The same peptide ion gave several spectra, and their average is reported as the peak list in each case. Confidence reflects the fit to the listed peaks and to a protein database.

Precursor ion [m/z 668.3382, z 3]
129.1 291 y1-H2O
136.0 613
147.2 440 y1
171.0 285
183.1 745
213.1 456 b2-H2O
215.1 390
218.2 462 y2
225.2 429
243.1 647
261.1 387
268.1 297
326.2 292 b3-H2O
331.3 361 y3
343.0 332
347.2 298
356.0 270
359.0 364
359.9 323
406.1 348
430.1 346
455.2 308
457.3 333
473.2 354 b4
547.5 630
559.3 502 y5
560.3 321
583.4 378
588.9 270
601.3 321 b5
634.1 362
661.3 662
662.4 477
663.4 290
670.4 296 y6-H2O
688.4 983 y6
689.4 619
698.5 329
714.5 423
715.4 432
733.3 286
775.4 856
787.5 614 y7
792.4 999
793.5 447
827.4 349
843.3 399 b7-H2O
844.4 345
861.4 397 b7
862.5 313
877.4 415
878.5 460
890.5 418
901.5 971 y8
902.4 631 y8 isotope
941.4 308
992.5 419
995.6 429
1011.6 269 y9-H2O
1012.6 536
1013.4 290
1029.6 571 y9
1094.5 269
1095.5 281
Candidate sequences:
#1 ETLEQMEIQNVELDLAK, probability 99%
PTMs: none
Cleavages seen: 11 of 16
Order not fixed by the main ion series: E1-E4, M6-E7, L13-D14

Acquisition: Source organism: Escherichia coli. Fragmentation by HCD. Low-resolution MS/MS; allow 0.5 m/z on fragment masses.